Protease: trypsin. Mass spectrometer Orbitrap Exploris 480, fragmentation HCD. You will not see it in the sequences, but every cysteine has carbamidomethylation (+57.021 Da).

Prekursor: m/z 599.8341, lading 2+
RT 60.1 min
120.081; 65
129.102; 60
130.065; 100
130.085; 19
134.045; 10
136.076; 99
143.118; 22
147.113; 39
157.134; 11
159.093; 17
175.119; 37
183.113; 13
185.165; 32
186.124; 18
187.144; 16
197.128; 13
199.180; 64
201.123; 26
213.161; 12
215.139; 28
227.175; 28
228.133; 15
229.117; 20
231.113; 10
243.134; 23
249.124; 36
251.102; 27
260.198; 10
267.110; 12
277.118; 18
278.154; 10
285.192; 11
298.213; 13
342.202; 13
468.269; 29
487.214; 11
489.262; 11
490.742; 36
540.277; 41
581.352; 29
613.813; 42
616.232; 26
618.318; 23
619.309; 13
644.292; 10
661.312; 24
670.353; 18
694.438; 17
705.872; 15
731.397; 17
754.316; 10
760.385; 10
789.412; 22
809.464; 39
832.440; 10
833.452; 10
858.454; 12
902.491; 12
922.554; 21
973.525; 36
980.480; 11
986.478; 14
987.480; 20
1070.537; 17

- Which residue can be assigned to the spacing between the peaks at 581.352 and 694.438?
  It works out to 113.086, which fits leucine or isoleucine (L/I) (residue mass 113.084).

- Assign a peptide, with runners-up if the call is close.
  EFIDILGHVR (99%)

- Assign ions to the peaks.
  120.08: F immonium | 175.12: y1 | 249.12: a2 | 277.12: b2 | 342.20: int IDI | 468.27: y4 | 487.21: b4-18 | 581.35: y5 | 618.32: b5 | 694.44: y6 | 731.40: b6 | 809.46: y7 | 922.55: y8

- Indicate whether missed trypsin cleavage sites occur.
  There are none.